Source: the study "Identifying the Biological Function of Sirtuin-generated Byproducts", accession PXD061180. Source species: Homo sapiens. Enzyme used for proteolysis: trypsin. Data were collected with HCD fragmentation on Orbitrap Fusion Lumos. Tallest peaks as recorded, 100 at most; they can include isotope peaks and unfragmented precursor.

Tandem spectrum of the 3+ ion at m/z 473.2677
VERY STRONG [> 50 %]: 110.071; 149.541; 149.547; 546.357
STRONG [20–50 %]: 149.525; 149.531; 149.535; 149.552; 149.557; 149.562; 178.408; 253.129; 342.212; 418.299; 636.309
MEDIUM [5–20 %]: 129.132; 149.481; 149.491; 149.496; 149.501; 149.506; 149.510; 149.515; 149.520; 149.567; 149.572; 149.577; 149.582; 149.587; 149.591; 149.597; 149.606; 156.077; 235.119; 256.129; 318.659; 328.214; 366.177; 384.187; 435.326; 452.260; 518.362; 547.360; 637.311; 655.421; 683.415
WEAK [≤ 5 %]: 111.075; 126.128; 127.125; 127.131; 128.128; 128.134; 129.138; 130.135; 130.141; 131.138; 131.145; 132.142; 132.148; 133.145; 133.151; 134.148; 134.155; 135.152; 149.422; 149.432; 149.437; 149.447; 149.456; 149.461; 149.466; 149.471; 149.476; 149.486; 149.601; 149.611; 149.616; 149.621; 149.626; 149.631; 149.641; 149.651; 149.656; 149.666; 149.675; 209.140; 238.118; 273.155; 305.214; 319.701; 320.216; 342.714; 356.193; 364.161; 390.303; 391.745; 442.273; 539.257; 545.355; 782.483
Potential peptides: {"(+304.21)-LQHVPGTQPH": "99%"}
PTMs: a TMTpro tag on the N-terminus; Intensity explained: 47%; Bonds covered: 7 of 9; Specificity: one end was not made by the enzyme; Order not fixed by the main ion series: G6-Q8
Peaks accounted for: [(546.357, "b2"), (110.071, "H immonium"), (253.129, "y2"), (636.309, "y6"), (342.212, "b3 2+"), (418.299, "b1"), (235.119, "y2-H2O"), (384.187, "int. PGTQ"), (683.415, "b3"), (156.077, "y1"), (547.360, "b2 isotope"), (318.659, "y6 2+"), (655.421, "a3"), (256.129, "int. PGT"), (518.362, "a2"), (129.132, "reporter"), (637.311, "y6 isotope"), (132.142, "reporter"), (130.135, "reporter"), (133.151, "reporter"), (238.118, "int. PGT-H2O"), (128.128, "reporter"), (131.145, "reporter"), (132.148, "reporter"), (131.138, "reporter"), (133.145, "reporter"), (127.125, "reporter"), (539.257, "y5"), (130.141, "reporter"), (364.161, "y3-NH3"), (305.214, "tag ion"), (128.134, "reporter"), (134.155, "reporter"), (390.303, "a1"), (129.138, "reporter"), (342.714, "b3 2+ isotope"), (126.128, "reporter"), (134.148, "reporter"), (127.131, "reporter"), (135.152, "reporter"), (111.075, "H immonium isotope"), (782.483, "b4"), (391.745, "b4 2+")]